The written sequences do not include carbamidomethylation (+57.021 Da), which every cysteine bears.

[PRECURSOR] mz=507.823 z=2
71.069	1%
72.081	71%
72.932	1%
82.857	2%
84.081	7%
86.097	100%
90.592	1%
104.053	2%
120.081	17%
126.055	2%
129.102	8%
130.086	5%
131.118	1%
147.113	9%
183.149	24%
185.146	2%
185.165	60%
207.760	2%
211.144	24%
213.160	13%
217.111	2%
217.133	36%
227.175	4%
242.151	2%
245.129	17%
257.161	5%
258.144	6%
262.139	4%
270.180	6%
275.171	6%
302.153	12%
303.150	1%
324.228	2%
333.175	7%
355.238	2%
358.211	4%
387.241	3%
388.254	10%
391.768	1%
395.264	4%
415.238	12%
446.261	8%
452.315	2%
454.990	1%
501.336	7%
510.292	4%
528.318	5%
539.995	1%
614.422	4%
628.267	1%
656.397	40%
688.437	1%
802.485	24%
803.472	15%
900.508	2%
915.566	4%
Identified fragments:
imm(V)	72.081
imm(K-NH3)	84.081
imm(L/I)	86.097
imm(M)	104.053
y1-H2O	129.102
y1-NH3	130.086
y1	147.113
a2	185.165
b2	213.160
IL internal	227.175
LQ internal	242.151
y2-H2O	257.161
y2-NH3	258.144
b3	270.180
y2	275.171
LGM internal	302.153
y3	388.254
LGMI internal	415.238
y4	501.336
y5	614.422
y7	802.485
y8	915.566
First choice: VLGMILLQK (prob. 0.99)
Modifications: none | Calculated monoisotopic mass: 1013.6307 Da | Share of listed intensity explained: 61% | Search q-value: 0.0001 | Measured neutral mass: 1013.631 Da | Order not fixed by the main ion series: none
Apparently also in the isolation window: LPFPIIADK, 2+, precursor 507.31. Ions: b2 211.144, y2 262.139, y3 333.175, b3 358.211, y4 446.261, y6 656.397

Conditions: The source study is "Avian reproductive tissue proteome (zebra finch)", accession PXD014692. The sample comes from Taeniopygia guttata. Sample conditions: run type: fraction series; extract: RIPA buffer protein extract, SDS-PAGE in-gel tryptic digest. Proteolysis: trypsin. Peptides were fragmented with HCD and the spectra were recorded on Q Exactive.